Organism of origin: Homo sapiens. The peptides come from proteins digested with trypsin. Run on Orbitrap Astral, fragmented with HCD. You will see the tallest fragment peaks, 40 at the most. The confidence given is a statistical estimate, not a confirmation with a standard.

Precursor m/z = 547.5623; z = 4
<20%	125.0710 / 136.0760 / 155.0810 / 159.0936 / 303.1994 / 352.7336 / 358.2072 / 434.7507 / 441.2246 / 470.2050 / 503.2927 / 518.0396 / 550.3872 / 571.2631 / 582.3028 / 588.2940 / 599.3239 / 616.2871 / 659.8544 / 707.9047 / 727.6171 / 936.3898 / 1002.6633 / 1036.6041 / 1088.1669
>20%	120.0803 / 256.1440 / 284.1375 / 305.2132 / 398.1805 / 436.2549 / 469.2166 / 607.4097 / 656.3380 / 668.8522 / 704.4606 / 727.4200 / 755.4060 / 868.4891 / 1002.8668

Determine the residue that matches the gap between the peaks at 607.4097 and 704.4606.
The gap comes to 97.0509. The residue that fits is proline (P), residue mass 97.0528.

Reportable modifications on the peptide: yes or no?
Yes. Modification(s): a TMTpro tag on the N-terminus and a TMTpro tag on K13.

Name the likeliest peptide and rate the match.
(tmtpro)-MYGVLPWNAFPGK(tmtpro)V
Assignment confidence: 99%

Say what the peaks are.
F immonium at 120.0803; Y immonium at 136.0760; internal-PG at 155.0810; W immonium at 159.0936; internal-PW-CO at 256.1440; internal-PW at 284.1375; cleaved tag at 305.2132; y4++ at 352.7336; internal-PWN at 398.1805; b1+ at 436.2549; internal-PWNA at 469.2166; y2+ at 550.3872; y3+ at 607.4097; internal-PWNAF at 616.2871; b3+ at 656.3380; y4+ at 704.4606; b4+ at 755.4060; b5+ at 868.4891; y7+ at 1036.6041